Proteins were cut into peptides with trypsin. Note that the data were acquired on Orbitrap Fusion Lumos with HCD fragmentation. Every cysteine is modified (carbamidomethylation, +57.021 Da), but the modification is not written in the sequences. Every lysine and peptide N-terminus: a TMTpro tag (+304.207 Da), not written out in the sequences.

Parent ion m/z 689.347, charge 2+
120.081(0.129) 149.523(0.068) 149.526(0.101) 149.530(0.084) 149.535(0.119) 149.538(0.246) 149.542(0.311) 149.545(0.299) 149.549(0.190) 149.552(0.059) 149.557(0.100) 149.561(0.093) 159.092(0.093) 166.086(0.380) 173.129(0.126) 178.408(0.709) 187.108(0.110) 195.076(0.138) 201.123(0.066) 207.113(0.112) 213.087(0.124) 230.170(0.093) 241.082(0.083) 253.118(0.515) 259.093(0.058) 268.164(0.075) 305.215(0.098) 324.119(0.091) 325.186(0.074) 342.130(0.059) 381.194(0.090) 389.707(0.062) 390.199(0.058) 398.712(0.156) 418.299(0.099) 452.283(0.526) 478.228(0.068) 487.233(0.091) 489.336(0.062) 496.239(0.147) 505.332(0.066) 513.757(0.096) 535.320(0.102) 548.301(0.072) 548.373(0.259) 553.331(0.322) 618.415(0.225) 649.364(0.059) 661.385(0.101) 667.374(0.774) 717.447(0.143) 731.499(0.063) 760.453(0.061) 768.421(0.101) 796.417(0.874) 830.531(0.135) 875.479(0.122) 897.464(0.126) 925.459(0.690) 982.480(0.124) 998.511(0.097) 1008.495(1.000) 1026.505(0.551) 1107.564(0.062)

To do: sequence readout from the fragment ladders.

The 2+ precursor at m/z 689.347 corresponds to a neutral mass of 1376.679 Da.

b series, reading in from the N-terminus, initial value a proton (1.007):
b1 452.283: +451.276 = F with the terminal +304.21
b2 553.331: +101.048 = T
b3 667.374: +114.043 = N
b4 796.417: +129.043 = E
b5 925.459: +129.042 = E
b6 1026.505: +101.046 = T
Step from the final b ion to the whole peptide (MH+ - H2O): 333.17 = a gap of unknown composition

These singly charged ions give only part of the sequence: FTNEET{333.17}.

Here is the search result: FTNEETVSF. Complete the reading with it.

VSF accounts for the 333.17 gap (calc. 333.169).
Peptide mass: 1376.678 Da (calculated).

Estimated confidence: 99%
Fragment ions:
166.09: y1
253.12: y2
452.28: b1
553.33: b2
667.37: b3
796.42: b4
925.46: b5
1026.51: b6
535.32: b2-H2O
649.36: b3-H2O
1008.50: b6-H2O
1107.56: b7-H2O
768.42: a4
897.46: a5
998.51: a6
173.13: internal-TV-CO
187.11: internal-VS
201.12: internal-TV
241.08: internal-EE-H2O
259.09: internal-EE
120.08: Imm-F
305.22: cleaved tag